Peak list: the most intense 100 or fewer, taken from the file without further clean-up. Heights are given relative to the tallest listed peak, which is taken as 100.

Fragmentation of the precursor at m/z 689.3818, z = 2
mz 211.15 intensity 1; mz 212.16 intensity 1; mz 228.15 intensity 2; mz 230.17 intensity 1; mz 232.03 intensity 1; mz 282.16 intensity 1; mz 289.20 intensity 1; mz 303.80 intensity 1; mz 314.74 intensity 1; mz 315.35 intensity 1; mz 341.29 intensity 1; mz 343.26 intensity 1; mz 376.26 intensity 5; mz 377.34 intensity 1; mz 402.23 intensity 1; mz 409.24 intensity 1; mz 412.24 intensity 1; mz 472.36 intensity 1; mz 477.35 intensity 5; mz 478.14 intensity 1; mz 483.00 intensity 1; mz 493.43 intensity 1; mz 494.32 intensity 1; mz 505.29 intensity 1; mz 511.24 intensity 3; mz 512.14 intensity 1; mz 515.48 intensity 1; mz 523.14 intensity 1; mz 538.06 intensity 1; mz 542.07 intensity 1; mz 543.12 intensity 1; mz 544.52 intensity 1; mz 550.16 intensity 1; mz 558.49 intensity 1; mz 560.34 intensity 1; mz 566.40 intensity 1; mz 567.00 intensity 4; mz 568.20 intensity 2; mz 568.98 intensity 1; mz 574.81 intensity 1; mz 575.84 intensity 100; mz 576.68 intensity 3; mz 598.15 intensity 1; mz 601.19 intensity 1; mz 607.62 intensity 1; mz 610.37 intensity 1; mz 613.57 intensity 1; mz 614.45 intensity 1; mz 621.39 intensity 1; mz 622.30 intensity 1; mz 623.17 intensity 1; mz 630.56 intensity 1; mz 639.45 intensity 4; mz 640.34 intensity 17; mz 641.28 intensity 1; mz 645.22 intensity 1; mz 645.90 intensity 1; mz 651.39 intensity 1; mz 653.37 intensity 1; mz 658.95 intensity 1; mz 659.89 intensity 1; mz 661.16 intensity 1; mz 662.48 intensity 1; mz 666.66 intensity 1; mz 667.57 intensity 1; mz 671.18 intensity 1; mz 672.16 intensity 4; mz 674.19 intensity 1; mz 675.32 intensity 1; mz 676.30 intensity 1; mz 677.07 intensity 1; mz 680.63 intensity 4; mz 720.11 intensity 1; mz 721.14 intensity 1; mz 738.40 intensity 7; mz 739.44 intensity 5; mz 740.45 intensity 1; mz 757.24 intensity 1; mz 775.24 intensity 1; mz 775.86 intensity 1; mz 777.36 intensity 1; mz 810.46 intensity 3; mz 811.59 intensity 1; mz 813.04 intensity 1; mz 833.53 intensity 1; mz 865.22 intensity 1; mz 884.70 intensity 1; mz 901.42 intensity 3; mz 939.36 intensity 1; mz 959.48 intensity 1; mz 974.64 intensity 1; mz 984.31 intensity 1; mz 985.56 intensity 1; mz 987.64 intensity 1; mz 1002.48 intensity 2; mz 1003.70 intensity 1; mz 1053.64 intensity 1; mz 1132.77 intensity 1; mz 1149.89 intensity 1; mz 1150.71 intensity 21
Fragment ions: 376.26 y1 | 377.34 y1 isotope | 477.35 y2 | 567.00 y8-H2O++ | 575.84 y8++ | 639.45 b6 | 640.34 y3 | 641.28 y3 isotope | 738.40 b7 | 739.44 y4 | 740.45 y4 isotope | 810.46 y5 | 811.59 y5 isotope | 901.42 b8 | 1002.48 b9 | 1150.71 y8
Match: VQPNEAVYTK[+229.1629]
ID confidence: 0.99
Formula: C59[13C]4H101N14[15N]O19
Calculated mass: 1376.7503 Da
Mass error: -0.9 ppm
Bonds covered: 6 of 9
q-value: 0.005

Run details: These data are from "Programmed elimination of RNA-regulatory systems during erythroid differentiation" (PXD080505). Organisms in this study: Homo sapiens and Mus musculus. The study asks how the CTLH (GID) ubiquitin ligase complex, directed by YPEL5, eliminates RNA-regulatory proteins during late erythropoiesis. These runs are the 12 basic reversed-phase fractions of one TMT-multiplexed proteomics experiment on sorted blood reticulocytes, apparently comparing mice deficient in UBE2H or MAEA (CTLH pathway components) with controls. The protease used was trypsin. How were the ions fragmented? By CID. MS2 resolution: low (0.5 m/z tolerance).